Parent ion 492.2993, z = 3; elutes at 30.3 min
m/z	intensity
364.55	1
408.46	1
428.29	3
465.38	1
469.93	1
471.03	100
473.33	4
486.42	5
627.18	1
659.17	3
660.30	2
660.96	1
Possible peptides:
* (+229.16)-RVEIQM(+15.99)PK(+229.16) 0.75
Interpreted peaks: 473.33 y(2), 428.29 b(5)(2+), 486.42 precursor-18(3+)

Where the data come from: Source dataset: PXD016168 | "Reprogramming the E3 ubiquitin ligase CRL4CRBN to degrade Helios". The sample material stems from Homo sapiens. Digestion was done with trypsin. Instrument used: Orbitrap Fusion Lumos. Fragmentation used: CID. MS2 resolution: low (0.5 m/z tolerance).